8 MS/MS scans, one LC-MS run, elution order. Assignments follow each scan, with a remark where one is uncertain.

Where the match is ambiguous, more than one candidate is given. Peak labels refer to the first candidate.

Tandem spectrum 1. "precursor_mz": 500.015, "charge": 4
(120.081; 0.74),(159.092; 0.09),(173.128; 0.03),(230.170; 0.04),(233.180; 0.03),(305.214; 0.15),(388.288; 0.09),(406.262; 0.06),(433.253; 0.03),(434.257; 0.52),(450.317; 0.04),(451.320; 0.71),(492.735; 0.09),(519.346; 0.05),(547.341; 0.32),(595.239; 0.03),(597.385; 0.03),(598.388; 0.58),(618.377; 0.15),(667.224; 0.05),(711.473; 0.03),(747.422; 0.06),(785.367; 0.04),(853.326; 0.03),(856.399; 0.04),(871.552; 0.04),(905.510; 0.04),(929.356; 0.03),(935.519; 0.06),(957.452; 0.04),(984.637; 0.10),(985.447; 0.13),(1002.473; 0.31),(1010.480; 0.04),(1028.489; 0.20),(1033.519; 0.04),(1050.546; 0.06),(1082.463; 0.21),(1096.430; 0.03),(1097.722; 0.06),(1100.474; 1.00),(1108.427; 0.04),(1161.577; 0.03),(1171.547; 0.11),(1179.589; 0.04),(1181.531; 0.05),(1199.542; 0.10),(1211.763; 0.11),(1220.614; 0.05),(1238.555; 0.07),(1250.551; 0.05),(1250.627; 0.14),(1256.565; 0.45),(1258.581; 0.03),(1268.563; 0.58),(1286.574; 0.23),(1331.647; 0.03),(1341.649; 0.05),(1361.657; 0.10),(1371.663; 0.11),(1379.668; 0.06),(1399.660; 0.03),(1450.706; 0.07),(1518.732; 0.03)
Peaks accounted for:
451.320  y(1)
598.388  y(2)
711.473  y(3)
1179.589  y(7)
1250.627  y(8)
1379.668  y(9)
1450.706  y(10)
434.257  b(1)
547.341  b(2)
618.377  b(3)
747.422  b(4)
985.447  b(6)
1100.474  b(7)
1199.542  b(8)
1286.574  b(9)
1399.660  b(10)
1161.577  y(7)-H2O
1361.657  y(9)-H2O
1082.463  b(7)-H2O
1181.531  b(8)-H2O
1268.563  b(9)-H2O
406.262  a(1)
519.346  a(2)
957.452  a(6)
1171.547  a(8)
1258.581  a(9)
1371.663  a(10)
120.081  F immonium
305.214  whole tag
Plausible peptides: {"[TMTpro]-ELAEAEDVSIFK[TMTpro] + a calcium ion in place of two protons (+37.947 Da) (site open)": "probable"}

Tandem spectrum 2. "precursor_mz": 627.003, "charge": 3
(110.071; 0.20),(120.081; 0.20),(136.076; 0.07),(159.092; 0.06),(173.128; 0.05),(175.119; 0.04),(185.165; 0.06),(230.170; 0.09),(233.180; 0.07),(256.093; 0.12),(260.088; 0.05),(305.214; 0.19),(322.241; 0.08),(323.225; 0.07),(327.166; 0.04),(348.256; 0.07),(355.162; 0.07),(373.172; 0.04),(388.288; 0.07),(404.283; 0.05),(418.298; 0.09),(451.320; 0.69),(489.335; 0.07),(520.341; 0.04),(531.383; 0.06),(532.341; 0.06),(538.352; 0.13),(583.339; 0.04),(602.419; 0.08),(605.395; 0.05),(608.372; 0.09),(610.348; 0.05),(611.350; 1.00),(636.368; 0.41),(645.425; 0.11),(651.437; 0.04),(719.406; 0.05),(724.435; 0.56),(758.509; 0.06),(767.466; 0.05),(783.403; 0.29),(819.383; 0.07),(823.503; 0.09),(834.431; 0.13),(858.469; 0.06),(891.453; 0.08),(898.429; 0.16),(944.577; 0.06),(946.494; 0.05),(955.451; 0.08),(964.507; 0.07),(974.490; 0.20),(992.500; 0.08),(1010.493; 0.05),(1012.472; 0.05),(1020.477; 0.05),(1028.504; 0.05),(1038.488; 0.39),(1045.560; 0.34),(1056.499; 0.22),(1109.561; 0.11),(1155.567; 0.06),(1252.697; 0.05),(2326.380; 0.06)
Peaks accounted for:
451.320  y(1)
611.350  y(2)
724.435  y(3)
823.503  y(4)
636.368  b(2)
783.403  b(3)
898.429  b(4)
955.451  b(5)
1056.499  b(6)
1155.567  b(7)
719.406  b(3)-CH4SO
834.431  b(4)-CH4SO
891.453  b(5)-CH4SO
992.500  b(6)-CH4SO
1038.488  b(6)-H2O
608.372  a(2)
1028.504  a(6)
373.172  int. DGTV
159.092  W immonium
305.214  whole tag
Plausible peptides: {"[TMTpro]-W[Dioxidation]LM[Oxidation]DGTVLC[Carbamidomethyl]K[TMTpro]": "probable"}

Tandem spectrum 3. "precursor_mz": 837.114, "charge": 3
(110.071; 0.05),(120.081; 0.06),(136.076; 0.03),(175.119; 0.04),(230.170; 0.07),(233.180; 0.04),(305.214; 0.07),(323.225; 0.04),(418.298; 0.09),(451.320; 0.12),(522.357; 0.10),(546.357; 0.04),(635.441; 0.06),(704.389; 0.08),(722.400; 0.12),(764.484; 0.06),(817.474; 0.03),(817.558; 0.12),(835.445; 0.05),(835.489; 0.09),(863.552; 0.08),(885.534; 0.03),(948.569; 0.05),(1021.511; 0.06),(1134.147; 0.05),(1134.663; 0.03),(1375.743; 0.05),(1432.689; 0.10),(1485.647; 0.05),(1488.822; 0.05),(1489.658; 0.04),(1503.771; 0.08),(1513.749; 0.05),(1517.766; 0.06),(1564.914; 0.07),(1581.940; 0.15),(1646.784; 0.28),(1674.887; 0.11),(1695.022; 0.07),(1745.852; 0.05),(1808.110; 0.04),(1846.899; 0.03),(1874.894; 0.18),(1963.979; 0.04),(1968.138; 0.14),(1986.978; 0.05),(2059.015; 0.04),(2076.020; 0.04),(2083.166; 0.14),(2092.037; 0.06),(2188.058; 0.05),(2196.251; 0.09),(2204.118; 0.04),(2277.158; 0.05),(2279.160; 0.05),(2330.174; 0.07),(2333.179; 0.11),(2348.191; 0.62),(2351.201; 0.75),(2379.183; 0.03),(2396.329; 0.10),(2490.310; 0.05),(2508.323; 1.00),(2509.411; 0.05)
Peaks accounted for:
451.320  y(1)
522.357  y(2)
635.441  y(3)
764.484  y(4)
863.552  y(5)
1375.743  y(9)
1488.822  y(10)
1674.887  y(12)
1963.979  y(15)
2092.037  y(16)
418.298  b(1)
546.357  b(2)
835.445  b(5)
1021.511  b(7)
1646.784  b(12)
1745.852  b(13)
1874.894  b(14)
2059.015  b(16)
1846.899  a(14)
120.081  F immonium
305.214  whole tag
Plausible peptides: {"[TMTpro]-LQSSDGEIFEVDVEIAK[TMTpro] and a sodium ion in place of a proton (+21.982 Da), position not fixed by the fragments": "probable"}

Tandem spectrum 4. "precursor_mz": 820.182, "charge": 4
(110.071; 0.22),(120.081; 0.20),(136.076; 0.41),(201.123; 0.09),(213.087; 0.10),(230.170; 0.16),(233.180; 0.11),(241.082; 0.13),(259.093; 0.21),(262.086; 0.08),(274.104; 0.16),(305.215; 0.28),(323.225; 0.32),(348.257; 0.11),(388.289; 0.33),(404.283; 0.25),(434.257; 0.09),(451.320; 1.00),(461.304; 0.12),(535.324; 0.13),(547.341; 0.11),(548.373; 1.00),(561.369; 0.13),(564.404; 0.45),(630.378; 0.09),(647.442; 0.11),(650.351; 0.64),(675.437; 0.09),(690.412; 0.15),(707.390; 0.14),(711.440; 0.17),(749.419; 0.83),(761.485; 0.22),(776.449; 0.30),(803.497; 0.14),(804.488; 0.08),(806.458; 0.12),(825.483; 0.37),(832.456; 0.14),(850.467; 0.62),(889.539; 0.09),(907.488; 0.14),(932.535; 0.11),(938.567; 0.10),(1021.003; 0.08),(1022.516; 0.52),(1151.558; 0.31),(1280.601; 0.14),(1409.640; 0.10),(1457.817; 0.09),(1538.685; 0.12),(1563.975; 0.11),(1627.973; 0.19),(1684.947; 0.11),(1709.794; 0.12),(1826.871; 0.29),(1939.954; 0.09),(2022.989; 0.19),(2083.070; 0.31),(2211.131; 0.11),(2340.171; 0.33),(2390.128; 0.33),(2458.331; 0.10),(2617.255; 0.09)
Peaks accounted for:
451.320  y(1)
548.373  y(2)
434.257  b(1)
547.341  b(2)
776.449  b(4)
889.539  b(5)
1826.871  b(13)
1939.954  b(14)
2390.128  b(18)
2617.255  b(20)
630.378  b(3)-H2O
2022.989  b(15)-H2O
136.076  Y immonium
305.215  whole tag
Plausible peptides: {"[TMTpro]-EITQIQDTNDINDITYADLNLPK[TMTpro] with a sodium ion in place of a proton (+21.982 Da); the site is not settled": "possible"}

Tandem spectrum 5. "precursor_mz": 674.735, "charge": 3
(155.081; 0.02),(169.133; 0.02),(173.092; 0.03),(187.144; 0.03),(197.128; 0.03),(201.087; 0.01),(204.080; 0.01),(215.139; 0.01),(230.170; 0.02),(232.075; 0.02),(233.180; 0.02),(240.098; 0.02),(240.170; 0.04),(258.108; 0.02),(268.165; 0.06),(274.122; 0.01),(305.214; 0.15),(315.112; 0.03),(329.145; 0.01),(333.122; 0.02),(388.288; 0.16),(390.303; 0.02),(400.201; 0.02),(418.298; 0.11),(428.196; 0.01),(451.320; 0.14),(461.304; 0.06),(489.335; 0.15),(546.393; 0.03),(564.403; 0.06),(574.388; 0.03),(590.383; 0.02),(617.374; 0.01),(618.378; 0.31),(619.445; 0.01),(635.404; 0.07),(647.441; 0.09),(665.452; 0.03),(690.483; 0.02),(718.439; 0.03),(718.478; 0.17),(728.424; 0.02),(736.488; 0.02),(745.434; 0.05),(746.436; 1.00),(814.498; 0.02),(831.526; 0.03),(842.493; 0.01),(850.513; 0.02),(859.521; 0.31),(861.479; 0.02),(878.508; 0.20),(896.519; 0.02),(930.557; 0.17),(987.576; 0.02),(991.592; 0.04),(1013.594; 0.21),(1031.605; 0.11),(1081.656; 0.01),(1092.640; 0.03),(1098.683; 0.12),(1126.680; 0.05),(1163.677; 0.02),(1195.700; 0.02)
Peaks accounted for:
451.320  y(1)
564.403  y(2)
647.441  y(3)
718.478  y(4)
878.508  y(5)
991.592  y(6)
1092.640  y(7)
1163.677  y(8)
418.298  b(1)
489.335  b(2)
618.378  b(3)
746.436  b(4)
859.521  b(5)
930.557  b(6)
1031.605  b(7)
546.393  y(2)-H2O
861.479  y(5)-NH3
728.424  b(4)-H2O
842.493  b(5)-NH3
1013.594  b(7)-H2O
1126.680  b(8)-H2O
390.303  a(1)
590.383  a(3)
718.439  a(4)
831.526  a(5)
155.081  int. AT[Dehydrated]
169.133  int. T[Dehydrated]L-CO
173.092  int. AT
187.144  int. TL-CO
197.128  int. T[Dehydrated]L
201.087  int. AE
204.080  int. C[Carbamidomethyl]A-CO
215.139  int. TL
232.075  int. C[Carbamidomethyl]A
240.098  int. EQ-H2O
258.108  int. EQ
268.165  int. AT[Dehydrated]L
274.122  int. LC[Carbamidomethyl]
315.112  int. C[Carbamidomethyl]AT[Dehydrated]
329.145  int. AEQ
428.196  int. LC[Carbamidomethyl]AT[Dehydrated]
305.214  whole tag
Plausible peptides: {"[TMTpro]-LAEQIATLC[Carbamidomethyl]AT[Dehydrated]LK[TMTpro]": "probable"}

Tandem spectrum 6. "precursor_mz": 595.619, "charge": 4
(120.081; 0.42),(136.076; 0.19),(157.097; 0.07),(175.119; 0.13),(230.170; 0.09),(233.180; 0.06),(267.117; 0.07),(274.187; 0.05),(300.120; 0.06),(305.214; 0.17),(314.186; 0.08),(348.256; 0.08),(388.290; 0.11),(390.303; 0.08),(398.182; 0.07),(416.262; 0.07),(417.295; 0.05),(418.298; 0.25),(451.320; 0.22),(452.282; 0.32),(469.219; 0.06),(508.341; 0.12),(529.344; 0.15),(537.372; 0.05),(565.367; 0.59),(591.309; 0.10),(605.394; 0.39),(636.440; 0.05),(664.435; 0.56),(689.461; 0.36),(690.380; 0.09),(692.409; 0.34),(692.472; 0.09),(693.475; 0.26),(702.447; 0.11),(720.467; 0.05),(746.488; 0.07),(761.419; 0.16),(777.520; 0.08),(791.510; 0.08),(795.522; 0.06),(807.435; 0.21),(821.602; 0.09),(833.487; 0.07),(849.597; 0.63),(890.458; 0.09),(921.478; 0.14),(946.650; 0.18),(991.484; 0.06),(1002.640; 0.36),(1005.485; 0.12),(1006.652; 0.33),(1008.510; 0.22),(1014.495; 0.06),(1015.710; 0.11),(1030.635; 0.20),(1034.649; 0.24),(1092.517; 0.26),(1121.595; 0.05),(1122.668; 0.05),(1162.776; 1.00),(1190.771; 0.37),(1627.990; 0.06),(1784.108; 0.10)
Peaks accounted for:
451.320  y(1)
508.341  y(2)
1122.668  y(7)
418.298  b(1)
702.447  b(4)
833.487  b(5)
390.303  a(1)
305.214  whole tag
Plausible peptides: {"[TMTpro]-LLGNMIVIVLGHH[Carbamidomethyl]LGK[TMTpro]": "unlikely", "[TMTpro]-LLGNMIVIVLGH[Carbamidomethyl]HLGK[TMTpro]": "unlikely"}
Same sequence; the site is what is uncertain.

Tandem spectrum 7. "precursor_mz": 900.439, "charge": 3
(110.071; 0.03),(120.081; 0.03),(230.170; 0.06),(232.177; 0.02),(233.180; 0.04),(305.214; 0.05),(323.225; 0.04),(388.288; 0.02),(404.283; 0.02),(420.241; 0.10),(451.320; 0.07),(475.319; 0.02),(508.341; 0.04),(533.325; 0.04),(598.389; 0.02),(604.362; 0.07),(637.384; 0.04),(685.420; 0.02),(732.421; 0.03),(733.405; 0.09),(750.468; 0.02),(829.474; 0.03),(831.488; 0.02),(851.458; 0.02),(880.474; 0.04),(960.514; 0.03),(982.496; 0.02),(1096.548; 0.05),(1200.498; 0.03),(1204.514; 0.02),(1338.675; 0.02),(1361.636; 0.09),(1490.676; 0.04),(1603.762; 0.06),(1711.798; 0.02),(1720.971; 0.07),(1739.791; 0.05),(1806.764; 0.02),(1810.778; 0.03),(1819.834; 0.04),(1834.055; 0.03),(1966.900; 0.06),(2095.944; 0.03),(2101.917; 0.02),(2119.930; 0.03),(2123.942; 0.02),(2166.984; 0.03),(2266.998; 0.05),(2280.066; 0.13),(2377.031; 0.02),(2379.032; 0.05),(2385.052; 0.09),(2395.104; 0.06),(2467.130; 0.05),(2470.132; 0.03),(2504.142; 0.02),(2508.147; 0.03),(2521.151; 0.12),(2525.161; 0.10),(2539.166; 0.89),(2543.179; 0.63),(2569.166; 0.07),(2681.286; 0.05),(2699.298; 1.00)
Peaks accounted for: no assignments
Plausible peptides: unassigned

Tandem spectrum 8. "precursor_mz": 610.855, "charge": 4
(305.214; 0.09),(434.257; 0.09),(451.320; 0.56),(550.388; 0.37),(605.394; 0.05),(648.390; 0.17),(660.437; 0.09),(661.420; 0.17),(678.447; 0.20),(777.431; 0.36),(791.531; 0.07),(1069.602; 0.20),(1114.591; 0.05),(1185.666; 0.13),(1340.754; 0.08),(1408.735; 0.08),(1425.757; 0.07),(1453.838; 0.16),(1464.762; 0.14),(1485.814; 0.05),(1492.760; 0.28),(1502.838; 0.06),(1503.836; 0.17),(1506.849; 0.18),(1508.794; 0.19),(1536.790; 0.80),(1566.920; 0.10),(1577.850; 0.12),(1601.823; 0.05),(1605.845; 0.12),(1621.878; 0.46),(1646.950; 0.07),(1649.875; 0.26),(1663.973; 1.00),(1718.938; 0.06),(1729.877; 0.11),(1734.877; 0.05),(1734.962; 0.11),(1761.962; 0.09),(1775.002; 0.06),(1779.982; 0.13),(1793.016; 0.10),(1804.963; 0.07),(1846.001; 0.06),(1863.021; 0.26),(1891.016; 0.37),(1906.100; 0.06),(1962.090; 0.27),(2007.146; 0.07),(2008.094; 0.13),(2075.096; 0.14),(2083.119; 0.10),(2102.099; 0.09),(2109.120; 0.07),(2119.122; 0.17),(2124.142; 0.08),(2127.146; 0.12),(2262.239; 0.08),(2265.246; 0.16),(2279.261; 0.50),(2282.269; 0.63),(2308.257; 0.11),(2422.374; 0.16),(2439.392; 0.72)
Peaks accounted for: no assignments
Plausible peptides: not identified

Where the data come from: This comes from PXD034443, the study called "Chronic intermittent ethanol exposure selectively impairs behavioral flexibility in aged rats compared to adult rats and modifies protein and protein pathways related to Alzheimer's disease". Taxonomy: Rattus norvegicus. Recorded for this sample: material: hippocampus; time: aged (70 weeks old at start); tmt mix: ethanol gavage and water gavage rats; fraction: 18. The proteins had been digested by trypsin. Spectra from Q Exactive HF.